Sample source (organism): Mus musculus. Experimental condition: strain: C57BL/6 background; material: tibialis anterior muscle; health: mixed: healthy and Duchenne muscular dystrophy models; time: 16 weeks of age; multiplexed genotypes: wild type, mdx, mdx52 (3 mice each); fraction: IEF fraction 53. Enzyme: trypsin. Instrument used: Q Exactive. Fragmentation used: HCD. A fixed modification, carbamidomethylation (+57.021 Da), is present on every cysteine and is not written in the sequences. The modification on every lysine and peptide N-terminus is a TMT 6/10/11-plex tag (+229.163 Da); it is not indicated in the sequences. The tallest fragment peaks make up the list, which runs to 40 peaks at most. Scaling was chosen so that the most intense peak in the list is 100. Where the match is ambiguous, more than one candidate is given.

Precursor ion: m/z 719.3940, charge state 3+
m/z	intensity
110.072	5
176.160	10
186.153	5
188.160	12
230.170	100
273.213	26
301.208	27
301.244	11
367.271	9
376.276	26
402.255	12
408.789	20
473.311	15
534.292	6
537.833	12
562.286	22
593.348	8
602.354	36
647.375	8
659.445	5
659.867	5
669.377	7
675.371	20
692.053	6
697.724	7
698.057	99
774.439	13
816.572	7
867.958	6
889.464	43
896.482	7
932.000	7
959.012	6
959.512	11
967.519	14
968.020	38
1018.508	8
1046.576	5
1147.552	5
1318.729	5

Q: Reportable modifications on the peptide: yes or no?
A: Affirmative: oxidation on M10.

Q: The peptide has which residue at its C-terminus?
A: K = lysine.

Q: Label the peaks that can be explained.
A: y1 +K (376.276); y2++ +K (367.271); b1 +A (301.208); b2 +T (402.255); b3 +C (562.286); b4 +L (675.371); b5 +V (774.439); b6 +D (889.464); b7 +E (1018.508); b8 +E (1147.552); y3-CH4SO (816.572); y7-CH4SO (1318.729); a1 (273.213); a3 (534.292); a4 (647.375); prec-CH4SO+++ (698.057); cleaved tag (230.170)

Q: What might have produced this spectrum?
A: ATCLVDEEEM(+15.99)KK
Confidence in the match: very strong